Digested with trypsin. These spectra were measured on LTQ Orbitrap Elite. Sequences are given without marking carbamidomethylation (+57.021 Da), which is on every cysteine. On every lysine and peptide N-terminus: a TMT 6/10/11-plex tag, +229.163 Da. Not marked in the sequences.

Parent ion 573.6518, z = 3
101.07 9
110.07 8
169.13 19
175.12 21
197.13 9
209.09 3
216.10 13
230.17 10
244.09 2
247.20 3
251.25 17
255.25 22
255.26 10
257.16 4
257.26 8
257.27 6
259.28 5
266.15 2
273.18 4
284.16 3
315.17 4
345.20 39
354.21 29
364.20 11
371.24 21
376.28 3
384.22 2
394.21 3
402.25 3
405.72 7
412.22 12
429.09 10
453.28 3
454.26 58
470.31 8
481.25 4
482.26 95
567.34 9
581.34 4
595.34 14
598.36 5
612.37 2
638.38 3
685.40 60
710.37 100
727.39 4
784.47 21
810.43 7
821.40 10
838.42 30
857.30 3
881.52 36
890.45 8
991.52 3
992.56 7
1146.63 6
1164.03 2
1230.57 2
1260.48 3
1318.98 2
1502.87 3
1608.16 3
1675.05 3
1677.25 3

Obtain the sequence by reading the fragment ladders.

A neutral mass of 1717.934 Da follows from the precursor at m/z 573.6518 with charge 3+.

y series read C-terminus first; origin at water plus a proton (19.018):
y1 175.12: +156.10 = R
y3 371.24: +196.12 = a gap (could be P + V, in either order)
y4 470.31: +99.07 = V
y5 598.36: +128.05 = Q
y6 685.40: +87.04 = S
y7 784.47: +99.07 = V
y8 881.52: +97.05 = P
Spacing between the final y ion and MH+: 837.42 = an unassigned stretch

b ions, from the N-terminus, starting at a proton (1.007):
b1 345.20: +344.19 = D with the terminal +229.16
b2 482.26: +137.06 = H
b3 595.34: +113.08 = L/I
b4 710.37: +115.03 = D
b5 838.42: +128.05 = Q

Partial sequence: DHLDQPVSQV[196.12 Da]R. I and L are not distinguished.

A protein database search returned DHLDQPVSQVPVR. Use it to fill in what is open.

Gap 196.12 -> PV (196.121)
Total: 1717.931 Da calculated, 1717.934 Da from the precursor.

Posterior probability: 0.99
Peak assignments:
101.07 → Q immonium
110.07 → H immonium
169.13 → internal-PV-CO
175.12 → y1+
197.13 → internal-PV
216.10 → internal-SQ
230.17 → tag ion
244.09 → internal-DQ
257.16 → y2-NH3+
266.15 → internal-PVS-H2O
284.16 → internal-PVS
315.17 → internal-VSQ
345.20 → b1+
354.21 → y3-NH3+
371.24 → y3+
384.22 → y7-NH3++
412.22 → internal-QPVS
453.28 → y4-NH3+
454.26 → a2+
470.31 → y4+
482.26 → b2+
567.34 → a3+
581.34 → y5-NH3+
595.34 → b3+
598.36 → y5+
685.40 → y6+
710.37 → b4+
784.47 → y7+
810.43 → a5+
821.40 → b5-NH3+
838.42 → b5+
881.52 → y8+
992.56 → y9-NH3+